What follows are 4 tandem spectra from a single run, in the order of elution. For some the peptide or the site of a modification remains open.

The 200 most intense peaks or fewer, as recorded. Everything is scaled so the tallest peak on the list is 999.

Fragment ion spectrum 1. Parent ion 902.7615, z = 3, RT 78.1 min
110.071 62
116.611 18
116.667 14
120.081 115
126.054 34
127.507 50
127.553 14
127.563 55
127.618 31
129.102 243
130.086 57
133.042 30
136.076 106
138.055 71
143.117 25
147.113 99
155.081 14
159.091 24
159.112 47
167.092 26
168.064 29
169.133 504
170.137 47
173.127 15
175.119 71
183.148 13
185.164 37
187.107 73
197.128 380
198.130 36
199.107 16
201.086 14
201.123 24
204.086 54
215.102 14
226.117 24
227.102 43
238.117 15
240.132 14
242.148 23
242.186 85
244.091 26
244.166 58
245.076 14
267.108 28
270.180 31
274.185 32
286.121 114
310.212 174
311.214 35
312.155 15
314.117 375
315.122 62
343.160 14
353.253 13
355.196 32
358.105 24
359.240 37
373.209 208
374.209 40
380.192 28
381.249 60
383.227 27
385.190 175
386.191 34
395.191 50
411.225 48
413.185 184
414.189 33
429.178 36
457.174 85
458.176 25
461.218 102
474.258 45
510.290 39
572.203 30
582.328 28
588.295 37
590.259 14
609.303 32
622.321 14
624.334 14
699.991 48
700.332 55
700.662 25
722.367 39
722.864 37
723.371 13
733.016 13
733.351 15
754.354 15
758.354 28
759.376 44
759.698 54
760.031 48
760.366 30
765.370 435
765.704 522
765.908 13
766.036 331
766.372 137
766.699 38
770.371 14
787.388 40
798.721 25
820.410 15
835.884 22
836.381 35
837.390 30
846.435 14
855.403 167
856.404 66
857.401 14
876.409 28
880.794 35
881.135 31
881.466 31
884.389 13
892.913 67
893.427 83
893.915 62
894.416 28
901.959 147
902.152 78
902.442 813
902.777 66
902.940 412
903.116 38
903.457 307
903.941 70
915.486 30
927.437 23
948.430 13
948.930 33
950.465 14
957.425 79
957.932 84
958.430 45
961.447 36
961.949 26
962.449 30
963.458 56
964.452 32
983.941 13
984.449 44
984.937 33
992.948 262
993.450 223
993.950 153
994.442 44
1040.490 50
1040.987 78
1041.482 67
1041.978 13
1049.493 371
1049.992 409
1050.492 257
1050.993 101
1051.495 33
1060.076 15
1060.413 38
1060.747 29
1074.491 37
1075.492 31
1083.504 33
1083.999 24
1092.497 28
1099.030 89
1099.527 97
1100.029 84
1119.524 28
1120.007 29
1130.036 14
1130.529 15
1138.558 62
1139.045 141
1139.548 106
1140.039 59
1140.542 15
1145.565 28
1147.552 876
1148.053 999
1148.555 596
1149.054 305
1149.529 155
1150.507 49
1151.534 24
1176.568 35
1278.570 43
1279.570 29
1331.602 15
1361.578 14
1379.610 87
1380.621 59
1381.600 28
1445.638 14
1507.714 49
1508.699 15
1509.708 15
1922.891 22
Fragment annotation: none
Interpretation: none found
Observed mass: 2705.263 Da

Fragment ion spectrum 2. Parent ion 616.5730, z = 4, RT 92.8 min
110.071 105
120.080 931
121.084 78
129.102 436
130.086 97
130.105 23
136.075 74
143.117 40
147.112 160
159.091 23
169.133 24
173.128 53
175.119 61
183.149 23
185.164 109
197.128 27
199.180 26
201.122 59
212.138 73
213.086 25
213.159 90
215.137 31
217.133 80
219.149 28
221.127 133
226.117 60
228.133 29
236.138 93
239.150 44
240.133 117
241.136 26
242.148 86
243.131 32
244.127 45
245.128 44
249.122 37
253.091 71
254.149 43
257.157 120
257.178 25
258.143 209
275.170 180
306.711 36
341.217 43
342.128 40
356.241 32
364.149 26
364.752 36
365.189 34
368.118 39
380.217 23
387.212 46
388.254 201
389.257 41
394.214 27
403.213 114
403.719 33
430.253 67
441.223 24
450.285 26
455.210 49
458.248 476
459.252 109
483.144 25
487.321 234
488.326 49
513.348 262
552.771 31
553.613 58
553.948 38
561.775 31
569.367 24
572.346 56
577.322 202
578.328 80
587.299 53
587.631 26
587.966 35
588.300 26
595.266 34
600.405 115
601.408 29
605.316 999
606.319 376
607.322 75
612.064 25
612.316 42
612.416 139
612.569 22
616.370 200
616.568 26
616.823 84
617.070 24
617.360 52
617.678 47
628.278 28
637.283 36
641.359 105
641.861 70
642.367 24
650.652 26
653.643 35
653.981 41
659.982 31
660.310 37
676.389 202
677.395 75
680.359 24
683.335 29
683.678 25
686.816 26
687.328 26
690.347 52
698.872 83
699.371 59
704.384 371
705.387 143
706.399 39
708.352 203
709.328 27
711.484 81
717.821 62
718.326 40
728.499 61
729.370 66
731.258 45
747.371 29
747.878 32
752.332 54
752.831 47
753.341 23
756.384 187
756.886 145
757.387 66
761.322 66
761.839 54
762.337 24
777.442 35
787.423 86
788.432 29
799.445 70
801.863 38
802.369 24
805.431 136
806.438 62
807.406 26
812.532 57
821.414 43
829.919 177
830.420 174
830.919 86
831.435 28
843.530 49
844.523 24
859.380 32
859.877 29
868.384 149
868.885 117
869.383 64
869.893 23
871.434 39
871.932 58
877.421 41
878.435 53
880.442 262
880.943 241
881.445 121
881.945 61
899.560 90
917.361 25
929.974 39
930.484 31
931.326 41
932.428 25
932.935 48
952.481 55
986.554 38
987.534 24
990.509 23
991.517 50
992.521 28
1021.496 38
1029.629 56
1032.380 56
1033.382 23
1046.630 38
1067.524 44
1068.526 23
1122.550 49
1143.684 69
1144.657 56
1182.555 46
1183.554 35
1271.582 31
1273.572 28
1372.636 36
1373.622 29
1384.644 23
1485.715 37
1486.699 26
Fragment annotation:
605.316	b5
120.080	imm. F
458.248	b4
129.102	y1-H2O
606.319	b5 iso1
704.384	b6
880.442	y15^2
880.943	y15^2 iso1
487.321	y4
258.143	y2-NH3
676.389	a6
577.322	a5
388.254	y3
756.384	y13^2
275.170	y2
829.919	y14^2
830.420	y14^2 iso1
147.112	y1
868.384	b15^2
756.886	y13^2 iso1
705.387	b6 iso1
805.431	b7
221.127	int(TF-CO)
881.445	y15^2 iso2
257.157	y2-H2O
868.885	b15^2 iso1
600.405	y5
459.252	b4 iso1
185.164	int(IV-CO)
110.071	imm. H
641.359	y11^2
130.086	y1-NH3
213.159	int(IV)
242.148	int(IQ)
787.423	b7-H2O
830.919	y14^2 iso2
698.872	y12^2
578.328	a5 iso1
121.084	imm. F iso1
607.322	b5 iso2
677.395	a6 iso1
253.091	int(DH)
641.861	y11^2 iso1
430.253	a4
757.387	y13^2 iso2
869.383	b15^2 iso2
717.821	b12^2
806.438	b7 iso1
728.499	y6
881.945	y15^2 iso3
201.122	int(VT)
699.371	y12^2 iso1
871.932	y15-NH3^2
553.613	y14^3
1029.629	y9
1144.657	y10
752.332	b13-H2O^2
587.299	y15^3
173.128	int(VT-CO)
843.530	y7
488.326	y4 iso1
932.935	b16^2 iso1
752.831	b13-H2O^2 iso1
387.212	b3
1182.555	b10
244.127	int(DK)
1067.524	b9
341.217	int(VIQ)
612.316	p-NH3^4
389.257	y3 iso1
718.326	b12^2 iso1
929.974	y16^2
871.434	y15-H2O^2
368.118	int(DDH)
553.948	y14^3 iso1
801.863	b14-H2O^2
249.122	int(TF)
364.752	y6^2
587.966	y15^3 iso2
777.442	a7
1183.554	b10 iso1
859.380	b15-H2O^2
356.241	y6-NH3^2
747.878	y13-NH3^2
930.484	y16^2 iso1
601.408	y5 iso1
859.877	b15-H2O^2 iso1
788.432	b7-H2O iso1
394.214	b7-H2O^2
588.300	y15^3 iso3
587.631	y15^3 iso1
364.149	int(TFD)
616.568	p^4
483.144	int(DDHD)
932.428	b16^2
612.064	p-H2O^4
441.223	b4-NH3
642.367	y11^2 iso2
802.369	b14-H2O^2 iso1
130.105	y1-H2O iso1
1068.526	b9 iso1
612.569	p-NH3^4 iso1
Interpretation: [Delta:H(2)C(2)]-RGFAFVTFDDHDSVDKIVIQK
Reliability: 55%
Observed mass: 2462.263 Da

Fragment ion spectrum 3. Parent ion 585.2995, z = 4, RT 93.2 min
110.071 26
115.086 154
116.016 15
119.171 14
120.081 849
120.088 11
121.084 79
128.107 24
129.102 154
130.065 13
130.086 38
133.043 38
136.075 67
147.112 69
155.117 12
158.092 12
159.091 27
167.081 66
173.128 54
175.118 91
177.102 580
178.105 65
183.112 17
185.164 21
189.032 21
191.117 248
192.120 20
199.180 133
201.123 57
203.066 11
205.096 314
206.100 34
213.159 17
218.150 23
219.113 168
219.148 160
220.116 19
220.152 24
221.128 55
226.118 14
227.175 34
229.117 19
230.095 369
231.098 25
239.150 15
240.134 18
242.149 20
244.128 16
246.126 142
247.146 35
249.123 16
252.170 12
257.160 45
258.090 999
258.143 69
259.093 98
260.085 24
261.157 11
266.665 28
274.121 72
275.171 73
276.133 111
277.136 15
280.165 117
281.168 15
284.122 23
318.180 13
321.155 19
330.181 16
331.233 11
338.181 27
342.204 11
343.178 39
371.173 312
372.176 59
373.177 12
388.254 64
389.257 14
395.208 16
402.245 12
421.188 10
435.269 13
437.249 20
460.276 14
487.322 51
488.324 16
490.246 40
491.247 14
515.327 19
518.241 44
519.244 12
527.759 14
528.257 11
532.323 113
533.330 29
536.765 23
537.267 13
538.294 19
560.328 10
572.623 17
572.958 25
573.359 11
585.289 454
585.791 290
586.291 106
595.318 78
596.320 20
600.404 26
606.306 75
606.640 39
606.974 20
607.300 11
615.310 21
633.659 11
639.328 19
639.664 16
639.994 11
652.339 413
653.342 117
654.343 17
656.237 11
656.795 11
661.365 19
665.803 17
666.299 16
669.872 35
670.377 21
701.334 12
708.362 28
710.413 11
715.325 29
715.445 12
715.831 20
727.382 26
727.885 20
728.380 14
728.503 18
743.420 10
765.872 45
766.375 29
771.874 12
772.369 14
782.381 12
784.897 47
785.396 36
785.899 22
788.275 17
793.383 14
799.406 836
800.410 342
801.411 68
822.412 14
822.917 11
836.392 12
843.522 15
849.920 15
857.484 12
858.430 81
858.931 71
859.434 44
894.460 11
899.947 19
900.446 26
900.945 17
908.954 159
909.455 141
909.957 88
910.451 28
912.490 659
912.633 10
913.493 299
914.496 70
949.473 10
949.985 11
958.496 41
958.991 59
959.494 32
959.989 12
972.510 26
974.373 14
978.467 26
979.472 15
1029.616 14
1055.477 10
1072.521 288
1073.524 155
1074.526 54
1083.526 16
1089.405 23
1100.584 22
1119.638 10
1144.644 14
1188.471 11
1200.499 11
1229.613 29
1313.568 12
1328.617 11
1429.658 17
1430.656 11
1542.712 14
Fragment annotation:
120.081	imm. F
177.102	a2
205.096	b2
908.954	y15^2
129.102	y1-H2O
909.455	y15^2 iso1
276.133	b3
909.957	y15^2 iso2
858.430	y14^2
121.084	imm. F iso1
606.306	y15^3
275.171	y2
858.931	y14^2 iso1
258.143	y2-NH3
147.112	y1
178.105	a2 iso1
388.254	y3
958.991	y16^2 iso1
487.322	y4
784.897	y13^2
257.160	y2-H2O
859.434	y14^2 iso2
958.496	y16^2
606.640	y15^3 iso1
130.086	y1-NH3
785.396	y13^2 iso1
669.872	y11^2
206.100	b2 iso1
959.494	y16^2 iso2
910.451	y15^2 iso3
600.404	y5
900.446	y15-NH3^2
727.382	y12^2
110.071	imm. H
572.958	y14^3 iso1
785.899	y13^2 iso2
670.377	y11^2 iso1
727.885	y12^2 iso1
606.974	y15^3 iso2
899.947	y15-H2O^2
639.328	y16^3
728.503	y6
900.945	y15-NH3^2 iso1
572.623	y14^3
639.664	y16^3 iso1
488.324	y4 iso1
849.920	y14-NH3^2
843.522	y7
277.136	b3 iso1
1144.644	y10
728.380	y12^2 iso2
389.257	y3 iso1
318.180	int(AFV)
959.989	y16^2 iso3
639.994	y16^3 iso2
Interpretation: GFAFVTFDDH[Carbamidomethyl]DSVDKIVIQK
Reliability: 65%
Observed mass: 2337.169 Da

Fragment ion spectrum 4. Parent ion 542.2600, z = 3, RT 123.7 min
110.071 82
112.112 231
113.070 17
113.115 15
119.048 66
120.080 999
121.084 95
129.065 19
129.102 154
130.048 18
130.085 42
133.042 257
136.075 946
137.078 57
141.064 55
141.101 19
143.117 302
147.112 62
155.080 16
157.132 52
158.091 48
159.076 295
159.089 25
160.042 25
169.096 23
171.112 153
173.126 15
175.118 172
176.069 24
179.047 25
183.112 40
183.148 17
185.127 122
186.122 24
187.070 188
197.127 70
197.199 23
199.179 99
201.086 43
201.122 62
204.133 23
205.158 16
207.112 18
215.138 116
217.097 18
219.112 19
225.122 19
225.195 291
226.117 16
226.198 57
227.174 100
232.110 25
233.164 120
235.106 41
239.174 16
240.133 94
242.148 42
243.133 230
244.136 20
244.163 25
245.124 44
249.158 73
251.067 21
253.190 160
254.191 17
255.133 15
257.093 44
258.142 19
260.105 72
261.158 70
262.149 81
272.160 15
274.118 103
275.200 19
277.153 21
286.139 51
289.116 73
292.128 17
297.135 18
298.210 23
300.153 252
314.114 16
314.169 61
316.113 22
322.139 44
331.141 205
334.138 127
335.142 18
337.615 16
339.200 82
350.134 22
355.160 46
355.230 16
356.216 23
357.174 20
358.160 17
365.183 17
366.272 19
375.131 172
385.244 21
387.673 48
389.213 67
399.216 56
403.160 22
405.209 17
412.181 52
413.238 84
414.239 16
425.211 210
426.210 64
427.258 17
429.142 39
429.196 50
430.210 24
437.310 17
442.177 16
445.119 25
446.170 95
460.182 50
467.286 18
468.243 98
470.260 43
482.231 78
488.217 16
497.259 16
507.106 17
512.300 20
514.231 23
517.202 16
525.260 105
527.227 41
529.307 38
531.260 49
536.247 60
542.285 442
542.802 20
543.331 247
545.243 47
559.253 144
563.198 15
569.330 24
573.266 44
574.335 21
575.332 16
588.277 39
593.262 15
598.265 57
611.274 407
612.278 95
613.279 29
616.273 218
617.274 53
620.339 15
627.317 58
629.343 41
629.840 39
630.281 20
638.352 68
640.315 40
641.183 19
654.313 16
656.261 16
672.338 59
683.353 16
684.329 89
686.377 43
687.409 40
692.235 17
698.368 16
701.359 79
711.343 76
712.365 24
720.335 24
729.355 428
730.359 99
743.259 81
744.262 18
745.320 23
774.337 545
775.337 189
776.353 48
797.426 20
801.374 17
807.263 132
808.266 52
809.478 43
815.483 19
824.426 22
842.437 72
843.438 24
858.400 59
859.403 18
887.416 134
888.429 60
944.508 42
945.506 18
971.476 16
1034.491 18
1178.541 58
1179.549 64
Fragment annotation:
120.080	imm. F
136.075	imm. Y
774.337	y5
611.274	y4
159.076	a2
425.211	y3
775.337	y5 iso1
187.070	b2
175.118	y1
887.416	y6
334.138	b3
274.118	int(GSF-H2O)
121.084	imm. F iso1
612.278	y4 iso1
240.133	int(LGS-H2O)
262.149	y2
389.213	int(AFLG)
426.210	y3 iso1
1179.549	y9 iso1
1178.541	y9
137.078	imm. Y iso1
387.673	y5^2
158.091	y1-NH3
573.266	b6-H2O
245.124	y2-NH3
613.279	y4 iso2
720.335	b7-H2O
258.142	int(LGS)
297.135	y4-H2O^2
335.142	b3 iso1
1034.491	y7
405.209	int(FLGS)
292.128	int(GSF)
593.262	y4-H2O
Interpretation: DAFLGSFLYE[Carbamidomethyl]YSR
Reliability: 75%
Observed mass: 1623.758 Da

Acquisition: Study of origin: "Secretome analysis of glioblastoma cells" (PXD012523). Organism of origin: Homo sapiens. The sample: strain: LN308 glioblastoma cell line; material: conditioned medium (secretome); medium: serum-free DMEM; extract: ethanol-precipitated proteins, tryptic digest. The proteins were cleaved with trypsin. Tandem mass spectra were obtained on Q Exactive by means of HCD fragmentation.